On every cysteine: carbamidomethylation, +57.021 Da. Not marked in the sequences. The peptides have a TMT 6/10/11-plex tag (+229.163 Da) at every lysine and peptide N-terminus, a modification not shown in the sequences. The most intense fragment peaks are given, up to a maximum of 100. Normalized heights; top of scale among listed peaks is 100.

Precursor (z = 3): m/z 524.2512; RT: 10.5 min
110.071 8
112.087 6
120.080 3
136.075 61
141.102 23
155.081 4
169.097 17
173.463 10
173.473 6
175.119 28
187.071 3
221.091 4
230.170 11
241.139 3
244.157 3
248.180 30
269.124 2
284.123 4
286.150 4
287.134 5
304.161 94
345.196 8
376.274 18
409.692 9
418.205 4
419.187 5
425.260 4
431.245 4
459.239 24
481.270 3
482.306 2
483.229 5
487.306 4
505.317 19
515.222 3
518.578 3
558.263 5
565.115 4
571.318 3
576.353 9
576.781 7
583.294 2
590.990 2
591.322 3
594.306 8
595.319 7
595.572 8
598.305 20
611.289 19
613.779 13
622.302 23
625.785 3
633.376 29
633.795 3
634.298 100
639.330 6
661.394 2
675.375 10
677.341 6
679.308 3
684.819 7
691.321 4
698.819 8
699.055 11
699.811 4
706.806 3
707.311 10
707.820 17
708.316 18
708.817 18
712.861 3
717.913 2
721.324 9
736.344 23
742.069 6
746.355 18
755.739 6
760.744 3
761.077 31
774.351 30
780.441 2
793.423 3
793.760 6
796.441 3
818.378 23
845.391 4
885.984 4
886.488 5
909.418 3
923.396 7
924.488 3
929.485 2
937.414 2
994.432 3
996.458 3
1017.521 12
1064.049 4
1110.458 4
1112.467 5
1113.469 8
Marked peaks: y1+ at 175.119 | y2+ at 304.161 | y3+ at 419.187 | y6++ at 418.205 | y9++ at 613.779 | b1+ at 345.196 | b2+ at 459.239 | b3+ at 622.302 | b4+ at 736.344 | b6+ at 996.458 | b7++ at 576.781 | b8++ at 634.298 | b9++ at 698.819 | y2-H2O+ at 286.150 | y2-NH3+ at 287.134 | y4-NH3+ at 558.263 | y5-NH3+ at 721.324 | y6-NH3+ at 818.378 | y6-NH3++ at 409.692 | b8-NH3++ at 625.785 | a2+ at 431.245 | a3+ at 594.306 | prec-NH3+++ at 518.578 | immonium R-NH3 at 112.087 | immonium Y at 136.075 | intact tag at 230.170
Likeliest peptide: DNYNPYRDER (confidence 0.99)
Mods: only the fixed ones; Formula: C64[13C]4H100N19[15N]O23; Mass error: -3.6 ppm; Share of listed intensity explained: 46%; Cleavages seen: 8 of 9; From protein: K Homology domain-containing protein (CTHT_0000680, G0RYV2); Position in protein: 148-157; Taxon: Chaetomium thermophilum; Precursor neutral mass: 1569.732 Da

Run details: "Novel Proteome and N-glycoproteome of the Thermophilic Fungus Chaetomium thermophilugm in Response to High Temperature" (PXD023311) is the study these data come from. In terms of species, the sample is from Thermochaetoides thermophila. The sample: strain: CGMCC 3.17990; material: mycelium; medium: CCM medium; time: 3 days growth; temperature: 30, 50 and 55 °C mixed in one TMT set; fraction: 5. Digested with trypsin. Fragmentation was carried out by HCD, with Q Exactive Plus as the instrument.